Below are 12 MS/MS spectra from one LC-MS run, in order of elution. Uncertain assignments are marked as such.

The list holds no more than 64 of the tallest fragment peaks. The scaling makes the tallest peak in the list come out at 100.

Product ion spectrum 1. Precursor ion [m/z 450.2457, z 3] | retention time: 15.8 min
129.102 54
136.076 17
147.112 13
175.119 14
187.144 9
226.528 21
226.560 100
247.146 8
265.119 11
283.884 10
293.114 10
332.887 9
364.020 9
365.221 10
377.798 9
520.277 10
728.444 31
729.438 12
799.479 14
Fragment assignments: 175.119: y1+ | 728.444: y6+ | 799.479: y7+ | 520.277: y9-H2O++ | 136.076: immonium Y
Rank 1: KYEEAPSQLKR
ID confidence: highly likely
Competing matches: n/a

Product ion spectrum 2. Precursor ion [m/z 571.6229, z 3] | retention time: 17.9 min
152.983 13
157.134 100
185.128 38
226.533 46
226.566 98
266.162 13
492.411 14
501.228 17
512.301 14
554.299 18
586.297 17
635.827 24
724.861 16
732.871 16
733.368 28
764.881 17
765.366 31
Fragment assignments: 586.297: y9++ | 635.827: y10++ | 764.881: y12++ | 185.128: b2+ | 732.871: y12-CH4SO++ | 157.134: a2+ | 733.368: y12-CH4SO++ iso1
Rank 1: ALEEVGIHKNHM[+15.9949]YR
ID confidence: about even
Competing matches: n/a

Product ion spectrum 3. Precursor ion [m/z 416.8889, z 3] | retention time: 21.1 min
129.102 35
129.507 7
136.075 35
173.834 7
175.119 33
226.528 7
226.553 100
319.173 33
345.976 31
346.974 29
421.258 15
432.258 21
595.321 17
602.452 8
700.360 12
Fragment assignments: 175.119: y1+ | 319.173: y3+ | 432.258: y4+ | 595.321: y5+ | 136.075: immonium Y
Rank 1: KHTVGMYLSGR
ID confidence: highly likely
Competing matches: n/a

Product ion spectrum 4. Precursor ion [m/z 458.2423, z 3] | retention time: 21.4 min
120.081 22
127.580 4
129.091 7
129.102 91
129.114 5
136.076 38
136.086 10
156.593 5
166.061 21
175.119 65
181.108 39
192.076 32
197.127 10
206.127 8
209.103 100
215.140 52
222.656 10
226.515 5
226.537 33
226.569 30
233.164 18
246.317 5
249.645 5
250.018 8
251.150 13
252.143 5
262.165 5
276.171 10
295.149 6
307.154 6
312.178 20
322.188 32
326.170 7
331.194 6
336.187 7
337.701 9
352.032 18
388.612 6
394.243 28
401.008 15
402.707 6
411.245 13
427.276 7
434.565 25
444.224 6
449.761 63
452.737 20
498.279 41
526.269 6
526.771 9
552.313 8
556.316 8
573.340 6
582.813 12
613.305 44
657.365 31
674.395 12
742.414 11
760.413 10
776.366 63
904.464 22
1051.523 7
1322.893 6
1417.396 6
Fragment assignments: no ion series assigned
Rank 1: no confident match

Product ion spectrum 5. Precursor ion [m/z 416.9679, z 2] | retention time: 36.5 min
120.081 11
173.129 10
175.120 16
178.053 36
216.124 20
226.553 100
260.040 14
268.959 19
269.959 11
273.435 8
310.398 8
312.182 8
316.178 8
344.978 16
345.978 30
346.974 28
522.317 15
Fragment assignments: no ion series assigned
Rank 1: no reliable match

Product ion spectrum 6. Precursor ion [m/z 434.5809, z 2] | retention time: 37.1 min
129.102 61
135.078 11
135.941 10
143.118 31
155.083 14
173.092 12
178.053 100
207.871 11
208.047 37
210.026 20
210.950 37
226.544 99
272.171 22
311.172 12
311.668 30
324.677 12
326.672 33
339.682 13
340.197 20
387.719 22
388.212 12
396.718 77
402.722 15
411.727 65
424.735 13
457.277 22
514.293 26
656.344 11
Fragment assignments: no ion series assigned
Rank 1: unidentified

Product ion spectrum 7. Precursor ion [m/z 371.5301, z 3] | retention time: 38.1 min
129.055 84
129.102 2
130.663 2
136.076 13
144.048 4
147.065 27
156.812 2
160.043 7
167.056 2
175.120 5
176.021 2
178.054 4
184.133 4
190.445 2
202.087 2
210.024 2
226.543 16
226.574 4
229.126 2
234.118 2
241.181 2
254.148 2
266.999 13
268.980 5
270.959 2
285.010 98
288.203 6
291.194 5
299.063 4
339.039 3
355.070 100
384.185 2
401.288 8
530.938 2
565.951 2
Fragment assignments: 175.120: y1+ | 288.203: y2+ | 401.288: y3+ | 384.185: b4-CH4SO+ | 136.076: immonium Y
Rank 1: KGDM[+15.9949]TYILR
ID confidence: highly likely
Competing matches: n/a

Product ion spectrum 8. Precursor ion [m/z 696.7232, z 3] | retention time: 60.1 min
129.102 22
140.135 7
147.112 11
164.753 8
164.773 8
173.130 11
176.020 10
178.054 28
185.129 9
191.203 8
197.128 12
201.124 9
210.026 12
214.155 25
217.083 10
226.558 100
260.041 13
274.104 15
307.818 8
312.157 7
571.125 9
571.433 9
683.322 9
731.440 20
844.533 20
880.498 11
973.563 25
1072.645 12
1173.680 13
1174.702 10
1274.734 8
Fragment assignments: 147.112: y1+ | 173.130: y3++ | 731.440: y7+ | 844.533: y8+ | 973.563: y9+ | 1072.645: y10+ | 1173.680: y11+ | 1274.734: y12+ | 880.498: y17++ | 129.102: y1-H2O+ | 312.157: b3-NH3+ | 214.155: a2+ | 274.104: int(SEG)
Rank 1: QLSEGVSLTTVELSNGKVVK
ID confidence: highly likely
Competing matches: n/a

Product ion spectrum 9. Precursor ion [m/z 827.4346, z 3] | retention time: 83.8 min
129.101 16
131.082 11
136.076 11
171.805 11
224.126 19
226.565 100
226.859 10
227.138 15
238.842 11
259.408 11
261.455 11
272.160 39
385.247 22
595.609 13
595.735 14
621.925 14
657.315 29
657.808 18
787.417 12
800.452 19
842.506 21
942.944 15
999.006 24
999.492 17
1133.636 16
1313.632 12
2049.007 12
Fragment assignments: 842.506: y7+ | 1133.636: y10+ | 999.006: y18++ | 272.160: b3+ | 385.247: b4+ | 131.082: a2+
Rank 1: SALIVIGTDM[+15.9949]GLC[+57.0215]GSFPTEIVKR
ID confidence: about even
Competing matches: n/a

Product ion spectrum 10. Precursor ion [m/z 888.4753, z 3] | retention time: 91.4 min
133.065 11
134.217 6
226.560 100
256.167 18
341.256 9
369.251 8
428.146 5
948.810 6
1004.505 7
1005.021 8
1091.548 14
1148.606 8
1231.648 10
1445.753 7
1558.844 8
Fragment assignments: 1231.648: y10+ | 1445.753: y12+ | 1558.844: y13+ | 1004.505: y18++ | 1091.548: y20++ | 256.167: b3+ | 369.251: b4+ | 341.256: a4+
Rank 1: VGVLISSGMGGFLTLSEQNEVLREK
ID confidence: highly likely
Competing matches: n/a

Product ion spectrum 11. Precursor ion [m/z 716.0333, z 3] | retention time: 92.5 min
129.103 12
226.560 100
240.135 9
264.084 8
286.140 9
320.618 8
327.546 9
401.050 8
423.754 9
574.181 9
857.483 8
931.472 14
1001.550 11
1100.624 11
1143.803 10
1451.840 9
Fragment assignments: 1001.550: y9+ | 1100.624: y10+ | 1451.840: y13+ | 286.140: b3+ | 129.103: y1-H2O+
Rank 1: DGIDFM[+15.9949]TIHVGITQNVLEK
ID confidence: about even
Competing matches: n/a

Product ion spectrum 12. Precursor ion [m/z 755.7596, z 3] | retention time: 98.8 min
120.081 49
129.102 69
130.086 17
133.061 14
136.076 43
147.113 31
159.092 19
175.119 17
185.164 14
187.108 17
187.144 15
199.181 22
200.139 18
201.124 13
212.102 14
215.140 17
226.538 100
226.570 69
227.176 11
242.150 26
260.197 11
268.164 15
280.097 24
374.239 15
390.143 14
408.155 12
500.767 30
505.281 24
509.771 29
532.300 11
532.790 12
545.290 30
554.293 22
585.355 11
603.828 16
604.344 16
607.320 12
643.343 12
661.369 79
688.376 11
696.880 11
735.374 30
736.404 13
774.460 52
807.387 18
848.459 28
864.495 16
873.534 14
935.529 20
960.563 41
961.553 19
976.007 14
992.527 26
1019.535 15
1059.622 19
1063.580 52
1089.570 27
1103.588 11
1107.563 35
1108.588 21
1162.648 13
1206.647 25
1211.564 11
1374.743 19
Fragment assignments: 147.113: y1+ | 260.197: y2+ | 374.239: y3+ | 505.281: y4+ | 604.344: y5+ | 661.369: y6+ | 774.460: y7+ | 873.534: y8+ | 960.563: y9+ | 1059.622: y10+ | 607.320: b5+ | 735.374: b6+ | 848.459: b7+ | 554.293: b10++ | 1206.647: b11+ | 603.828: b11++ | 696.880: b13++ | 129.102: y1-H2O+ | 130.086: y1-NH3+ | 509.771: b9-H2O++ | 1089.570: b10-H2O+ | 545.290: b10-H2O++ | 1374.743: b13-H2O+ | 200.139: a2+ | 187.108: int(VS) | 201.124: int(IS) | 242.150: int(LQ)
Rank 1: NIEHLQISTAVVSVLGVMNLK
ID confidence: almost certain
Competing matches: n/a

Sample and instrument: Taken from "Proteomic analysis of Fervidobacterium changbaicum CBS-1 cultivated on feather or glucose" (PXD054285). Species sampled: Fervidobacterium changbaicum. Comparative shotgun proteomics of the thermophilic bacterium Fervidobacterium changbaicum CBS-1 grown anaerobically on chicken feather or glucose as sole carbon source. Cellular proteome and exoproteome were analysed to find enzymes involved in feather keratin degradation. Recorded for this sample: strain: CBS-1; genome: CP026721. enzyme=trypsin. The instrument was Orbitrap Exploris 480.